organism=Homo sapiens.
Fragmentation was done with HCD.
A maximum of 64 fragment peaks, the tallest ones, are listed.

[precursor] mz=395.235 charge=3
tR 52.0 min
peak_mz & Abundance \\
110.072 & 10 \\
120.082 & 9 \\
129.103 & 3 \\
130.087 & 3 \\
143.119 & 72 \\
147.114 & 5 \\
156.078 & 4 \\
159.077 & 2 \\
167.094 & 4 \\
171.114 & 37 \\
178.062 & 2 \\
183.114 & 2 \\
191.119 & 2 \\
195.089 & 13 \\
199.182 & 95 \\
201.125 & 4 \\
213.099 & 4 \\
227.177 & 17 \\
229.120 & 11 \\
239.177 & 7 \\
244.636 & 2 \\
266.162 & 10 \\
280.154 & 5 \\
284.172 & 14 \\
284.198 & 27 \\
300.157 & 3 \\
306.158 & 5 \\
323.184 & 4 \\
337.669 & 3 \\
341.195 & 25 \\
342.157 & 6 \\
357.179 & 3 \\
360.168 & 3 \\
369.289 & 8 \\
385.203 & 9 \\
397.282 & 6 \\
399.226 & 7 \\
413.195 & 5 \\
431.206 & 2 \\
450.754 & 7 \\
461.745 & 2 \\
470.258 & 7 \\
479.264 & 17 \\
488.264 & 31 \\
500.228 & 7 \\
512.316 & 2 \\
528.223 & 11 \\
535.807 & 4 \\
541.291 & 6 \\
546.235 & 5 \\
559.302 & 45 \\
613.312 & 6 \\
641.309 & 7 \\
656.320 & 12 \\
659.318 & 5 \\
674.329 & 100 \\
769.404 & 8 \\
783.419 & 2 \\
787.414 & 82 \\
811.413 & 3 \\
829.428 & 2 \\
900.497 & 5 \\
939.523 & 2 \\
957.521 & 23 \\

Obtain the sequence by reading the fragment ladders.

Precursor (3+) at m/z 395.235: neutral mass 1182.683 Da.

The y series goes from the C-terminus, and its starting value is water plus a proton (19.018):
y1 147.114: +128.096 = K
y2 284.172: +137.058 = H
y3 341.195: +57.023 = G
y4 488.264: +147.069 = F
y5 559.302: +71.038 = A
y6 674.329: +115.027 = D
y7 787.414: +113.085 = L/I
y8 900.497: +113.083 = L/I
y9 957.521: +57.024 = G
What remains between the final y ion and the whole peptide (MH+)? 226.17 = tentatively L/I + L/I

The b-ion series, read from the N-terminus, with a start of 1.007 (one proton):
b2 227.177: +226.170 = tentatively L/I + L/I
b3 284.198: +57.021 = G
b4 397.282: +113.084 = L/I

These steps get as far as <gap 226.170>GLLDAFGHK, leaving the gaps open. Each L may be isoleucine.

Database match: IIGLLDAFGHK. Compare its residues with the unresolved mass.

II weighs 226.168, for the gap of 226.170.
Peptide mass: 1182.676 Da (calculated).

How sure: 0.99
Ion assignments: 110.072: Imm-H, 120.082: Imm-F, 129.103: y1-H2O, 130.087: y1-NH3, 143.119: internal IG-CO, 147.114: y1, 167.094: internal GH-CO, 171.114: internal IG, 195.089: internal GH, 199.182: a2, 201.125: internal LD-CO, 227.177: b2, 229.120: internal LD, 244.636: y4²⁺, 266.162: y2-H2O, 280.154: y5²⁺, 284.172: y2, 284.198: b3, 300.157: internal LDA, 323.184: y3-H2O, 337.669: y6²⁺, 341.195: y3, 342.157: internal FGH, 369.289: a4, 385.203: y7-H2O²⁺, 397.282: b4, 399.226: internal GLLD, 413.195: internal AFGH, 450.754: y8²⁺, 470.258: y9-H2O²⁺, 479.264: y9²⁺, 488.264: y4, 535.807: y10²⁺, 559.302: y5, 656.320: y6-H2O, 674.329: y6, 769.404: y7-H2O, 787.414: y7, 900.497: y8, 957.521: y9